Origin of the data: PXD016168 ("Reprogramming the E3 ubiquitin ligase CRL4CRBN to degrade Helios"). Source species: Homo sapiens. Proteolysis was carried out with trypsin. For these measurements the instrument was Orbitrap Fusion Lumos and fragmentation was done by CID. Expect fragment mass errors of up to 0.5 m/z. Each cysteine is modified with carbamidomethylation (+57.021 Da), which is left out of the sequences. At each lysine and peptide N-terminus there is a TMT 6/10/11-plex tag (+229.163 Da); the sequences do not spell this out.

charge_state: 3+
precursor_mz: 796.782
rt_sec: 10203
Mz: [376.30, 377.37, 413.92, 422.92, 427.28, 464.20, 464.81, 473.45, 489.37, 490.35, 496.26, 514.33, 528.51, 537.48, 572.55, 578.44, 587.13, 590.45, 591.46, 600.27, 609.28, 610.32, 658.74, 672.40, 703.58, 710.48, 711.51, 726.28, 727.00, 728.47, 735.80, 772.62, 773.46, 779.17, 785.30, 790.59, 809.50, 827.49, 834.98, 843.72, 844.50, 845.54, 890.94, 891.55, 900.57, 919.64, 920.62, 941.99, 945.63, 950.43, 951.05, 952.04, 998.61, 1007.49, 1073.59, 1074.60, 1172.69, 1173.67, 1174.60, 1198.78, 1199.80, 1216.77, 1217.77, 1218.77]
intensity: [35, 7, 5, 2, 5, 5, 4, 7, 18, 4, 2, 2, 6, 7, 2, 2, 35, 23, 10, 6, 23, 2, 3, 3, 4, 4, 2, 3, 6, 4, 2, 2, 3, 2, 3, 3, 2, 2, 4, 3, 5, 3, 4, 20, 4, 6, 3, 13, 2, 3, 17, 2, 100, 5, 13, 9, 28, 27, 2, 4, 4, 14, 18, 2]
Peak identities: 376.30 (y1), 489.37 (y2), 590.45 (y3), 703.58 (y4), 790.59 (y5), 919.64 (y6), 1216.77 (y9), 609.28 (y9 2+), 672.40 (b4), 773.46 (b5), 844.50 (b6), 945.63 (b7), 1073.59 (b8), 1172.69 (b9), 587.13 (b9 2+), 772.62 (y5-H2O), 1198.78 (y9-H2O), 1199.80 (y9-NH3), 377.37 (y1 13C), 490.35 (y2 13C), 591.46 (y3 13C), 845.54 (b6 13C), 920.62 (y6 13C), 1074.60 (b8 13C)
Top candidate: SPEETATQVPSLESLTLK
Est. probability: 0.99
Mods: only the fixed ones | Molecular formula: C99[13C]8H180N22[15N]2O36 | Calculated mass: 2387.3201 Da | Bond coverage: 12 of 17 | From protein: Chromodomain-helicase-DNA-binding protein 8 (CHD8, Q9HCK8) | Protein's organism: Homo sapiens